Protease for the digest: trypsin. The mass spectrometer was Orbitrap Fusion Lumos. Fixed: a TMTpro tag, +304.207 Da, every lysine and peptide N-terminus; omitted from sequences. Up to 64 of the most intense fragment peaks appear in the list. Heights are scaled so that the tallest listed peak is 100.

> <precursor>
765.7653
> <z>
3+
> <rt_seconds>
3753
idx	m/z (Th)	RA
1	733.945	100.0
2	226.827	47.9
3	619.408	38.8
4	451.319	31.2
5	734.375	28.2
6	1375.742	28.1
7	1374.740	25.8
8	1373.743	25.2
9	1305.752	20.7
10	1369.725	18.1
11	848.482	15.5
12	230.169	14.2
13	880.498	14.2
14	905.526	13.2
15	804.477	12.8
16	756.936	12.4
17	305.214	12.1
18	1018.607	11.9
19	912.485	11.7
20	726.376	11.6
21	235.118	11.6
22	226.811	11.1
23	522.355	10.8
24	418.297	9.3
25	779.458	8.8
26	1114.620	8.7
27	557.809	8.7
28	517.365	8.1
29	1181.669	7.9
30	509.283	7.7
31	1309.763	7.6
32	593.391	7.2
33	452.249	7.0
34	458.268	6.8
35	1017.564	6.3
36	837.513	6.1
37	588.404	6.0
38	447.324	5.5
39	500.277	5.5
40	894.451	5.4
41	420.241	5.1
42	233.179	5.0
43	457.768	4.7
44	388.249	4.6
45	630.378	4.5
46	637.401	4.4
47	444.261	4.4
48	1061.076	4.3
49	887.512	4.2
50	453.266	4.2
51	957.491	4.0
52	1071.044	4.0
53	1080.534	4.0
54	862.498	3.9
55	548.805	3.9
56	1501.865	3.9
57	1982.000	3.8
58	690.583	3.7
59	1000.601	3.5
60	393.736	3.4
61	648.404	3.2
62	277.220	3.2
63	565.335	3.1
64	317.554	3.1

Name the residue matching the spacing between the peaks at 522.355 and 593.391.
The step is 71.036; alanine (A) has residue mass 71.037 and matches it.

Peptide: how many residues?
16 residues long.

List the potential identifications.
1. LVATDTIYPHTGQ[+0.9840]AAK: almost certain, 98%

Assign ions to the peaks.
cleaved tag = 305.214, b(1) = 418.297, y(1) = 451.319, y(7)-H2O²⁺ = 500.277, y(7)²⁺ = 509.283, b(2) = 517.365, y(2) = 522.355, y(8)-H2O²⁺ = 548.805, y(8)²⁺ = 557.809, b(3) = 588.404, y(3) = 593.391, y(5) = 779.458, b(5) = 804.477, y(6)-H2O = 862.498, y(6) = 880.498, b(6)-H2O = 887.512, b(6) = 905.526, b(7)-H2O = 1000.601, y(7) = 1017.564, b(7) = 1018.607, y(8) = 1114.620, b(8) = 1181.669, y(10)-NH3 = 1373.743, y(10)-NH3 13C = 1374.740, y(10)-NH3 13C2 = 1375.742

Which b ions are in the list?
b1, b2, b3, b5, b6, b7 and b8.